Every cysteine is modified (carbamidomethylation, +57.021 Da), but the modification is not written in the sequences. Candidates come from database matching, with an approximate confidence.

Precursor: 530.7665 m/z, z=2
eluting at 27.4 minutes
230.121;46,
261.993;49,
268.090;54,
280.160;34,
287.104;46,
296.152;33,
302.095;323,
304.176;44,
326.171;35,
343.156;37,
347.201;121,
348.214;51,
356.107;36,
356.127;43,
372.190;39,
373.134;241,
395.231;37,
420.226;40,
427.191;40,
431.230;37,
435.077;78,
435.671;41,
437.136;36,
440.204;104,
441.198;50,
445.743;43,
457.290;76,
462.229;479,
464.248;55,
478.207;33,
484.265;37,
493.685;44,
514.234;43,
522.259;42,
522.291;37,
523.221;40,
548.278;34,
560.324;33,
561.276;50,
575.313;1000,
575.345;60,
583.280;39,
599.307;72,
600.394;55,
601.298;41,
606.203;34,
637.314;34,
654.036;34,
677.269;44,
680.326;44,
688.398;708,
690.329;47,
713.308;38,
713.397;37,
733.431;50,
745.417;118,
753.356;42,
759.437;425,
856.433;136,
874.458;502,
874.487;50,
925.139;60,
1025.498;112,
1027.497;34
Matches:
* DADALLDTAR 99%
Modified residues: none | Calculated monoisotopic mass: 1059.5197 Da | Precursor mass error: -1.1 ppm | Protein's organism: Caulobacter vibrioides | Residues whose order the peaks leave open: D1-A2, T8-R10
Identified fragments:
302.095	b(3)
347.201	y(3)
373.134	b(4)
462.229	y(4)
464.248	y(9)-18^2
522.259	p-17^2
575.313	y(5)
599.307	b(6)
688.398	y(6)
759.437	y(7)
874.458	y(8)

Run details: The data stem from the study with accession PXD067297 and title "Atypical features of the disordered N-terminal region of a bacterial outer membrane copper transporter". The sample was sourced from Caulobacter vibrioides NA1000. Experimental condition: strain: NA1000; medium: PYE. The enzyme used for digestion was trypsin. Note that the instrument was timsTOF Pro.